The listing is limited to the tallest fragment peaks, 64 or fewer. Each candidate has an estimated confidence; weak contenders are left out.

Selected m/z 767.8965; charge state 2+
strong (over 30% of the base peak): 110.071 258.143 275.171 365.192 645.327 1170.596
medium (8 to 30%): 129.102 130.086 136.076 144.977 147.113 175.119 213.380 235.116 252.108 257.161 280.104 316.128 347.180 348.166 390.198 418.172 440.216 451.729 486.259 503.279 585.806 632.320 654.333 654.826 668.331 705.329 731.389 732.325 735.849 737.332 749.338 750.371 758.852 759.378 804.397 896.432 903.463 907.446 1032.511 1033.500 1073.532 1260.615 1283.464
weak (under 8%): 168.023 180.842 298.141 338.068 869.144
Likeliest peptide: INHPNEVVELDQK 0.99
Modified residues: none
Formula: C66H107N19O23
Bonds covered: 10 of 12
Peak annotations: 110.071 immonium H | 129.102 y1-H2O | 130.086 y1-NH3 | 147.113 y1 | 235.116 int(HP) | 252.108 int(NH) | 257.161 y2-H2O | 258.143 y2-NH3 | 275.171 y2 | 347.180 b3-H2O | 348.166 b3-NH3 | 365.192 b3 | 390.198 y3 | 486.259 y4-NH3 | 503.279 y4 | 585.806 y10 2+ | 632.320 y5 | 645.327 y11-H2O 2+ | 654.333 y11 2+ | 705.329 b6 | 731.389 y6 | 759.378 precursor-NH3 2+ | 804.397 b7 | 903.463 b8 | 1032.511 b9 | 1073.532 y9 | 1170.596 y10 | 1260.615 b11

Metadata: Biological source: Maribacter sp. MAR_2009_72. Peptides were produced with trypsin as the protease. These are HCD spectra acquired on Q Exactive HF.